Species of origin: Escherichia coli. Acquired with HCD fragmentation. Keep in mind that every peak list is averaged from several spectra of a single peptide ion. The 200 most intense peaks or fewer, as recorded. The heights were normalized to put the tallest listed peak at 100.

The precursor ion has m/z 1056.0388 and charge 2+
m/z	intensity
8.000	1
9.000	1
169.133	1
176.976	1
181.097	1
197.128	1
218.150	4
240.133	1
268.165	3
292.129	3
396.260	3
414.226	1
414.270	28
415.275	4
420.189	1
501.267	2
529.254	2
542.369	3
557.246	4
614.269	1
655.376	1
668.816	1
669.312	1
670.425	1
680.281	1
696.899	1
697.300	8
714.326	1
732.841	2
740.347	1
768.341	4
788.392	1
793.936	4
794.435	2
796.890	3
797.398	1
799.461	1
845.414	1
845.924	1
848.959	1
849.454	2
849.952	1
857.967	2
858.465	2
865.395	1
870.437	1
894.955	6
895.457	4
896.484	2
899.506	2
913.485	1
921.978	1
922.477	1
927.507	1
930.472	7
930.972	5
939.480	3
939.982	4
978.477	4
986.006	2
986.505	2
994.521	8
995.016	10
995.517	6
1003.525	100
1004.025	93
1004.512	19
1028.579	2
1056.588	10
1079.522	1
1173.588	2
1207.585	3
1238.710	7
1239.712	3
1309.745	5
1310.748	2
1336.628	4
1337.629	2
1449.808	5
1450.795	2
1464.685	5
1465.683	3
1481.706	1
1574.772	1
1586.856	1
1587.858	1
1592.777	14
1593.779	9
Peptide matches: {"YQQHGM[Carbamidomethyl]APLTQEQKPVAK": 0.95}
Bonds covered: 12 of 17; Species: Escherichia coli; Order not fixed by the main ion series: Y1-Q2, P8-L9, T10-Q11, P15-V16, A17-K18
Peak identities: y2 218.150, PVA internal 268.165, b2 292.129, y4-H2O 396.260, y4 414.270, y4 isotope 415.275, b3 420.189, a4 529.254, y5 542.369, b4 557.246, b5 614.269, y12²⁺ 655.376, y6 670.425, y7 799.461, y9 1028.579, y11 1238.710, y11 isotope 1239.712, y12 1309.745, y12 isotope 1310.748